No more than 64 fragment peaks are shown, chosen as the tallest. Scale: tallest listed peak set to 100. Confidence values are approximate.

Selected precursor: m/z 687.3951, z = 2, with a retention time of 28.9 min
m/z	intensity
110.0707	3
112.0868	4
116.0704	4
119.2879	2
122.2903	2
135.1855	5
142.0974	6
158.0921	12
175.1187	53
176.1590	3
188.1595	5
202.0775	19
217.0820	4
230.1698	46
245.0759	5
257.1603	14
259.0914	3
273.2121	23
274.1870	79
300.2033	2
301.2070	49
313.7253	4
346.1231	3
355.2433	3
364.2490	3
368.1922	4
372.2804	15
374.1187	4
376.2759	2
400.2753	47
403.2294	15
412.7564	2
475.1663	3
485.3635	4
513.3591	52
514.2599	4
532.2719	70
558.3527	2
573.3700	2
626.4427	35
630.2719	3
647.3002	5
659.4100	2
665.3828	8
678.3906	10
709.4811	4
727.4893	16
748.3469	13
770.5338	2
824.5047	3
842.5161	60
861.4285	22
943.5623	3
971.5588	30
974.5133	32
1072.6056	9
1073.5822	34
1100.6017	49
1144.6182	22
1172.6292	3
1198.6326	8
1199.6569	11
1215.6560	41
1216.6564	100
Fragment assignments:
175.12  y1
274.19  y2
403.23  y3
532.27  y4
647.30  y5
748.35  y6
861.43  y7
974.51  y8
1073.58  y9
301.21  b1
400.28  b2
513.36  b3
626.44  b4
727.49  b5
842.52  b6
971.56  b7
1100.60  b8
158.09  y1-NH3
257.16  y2-NH3
514.26  y4-H2O
630.27  y5-NH3
709.48  b5-H2O
824.50  b6-H2O
273.21  a1
372.28  a2
485.36  a3
943.56  a7
1072.61  a8
678.39  precursor-H2O²⁺
217.08  int TD
245.08  int DE
259.09  int EE
346.12  int TDE
374.12  int DEE
475.17  int TDEE
112.09  immonium R-NH3
230.17  intact tag
Ranked matches:
- (+229.16)-AVLLTDEEVR (0.99)
Elemental formula: C57[13C]4H105N14[15N]O20
Mass error: -0.6 ppm
Explained intensity: 76%
Backbone bonds with an ion: 9 of 9
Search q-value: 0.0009
Precursor neutral mass: 1372.776 Da
Termini: one end was not made by the enzyme
Order not shown by the fragments: none

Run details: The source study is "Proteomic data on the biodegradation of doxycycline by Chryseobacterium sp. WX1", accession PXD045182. Origin (species): Chryseobacterium sp. P567. Experimental condition: strain: WX1; material: cells; time: 24 h; medium: doxycycline degradation medium. enzyme=trypsin. MS2 spectra: HCD, acquired on Orbitrap Exploris 480.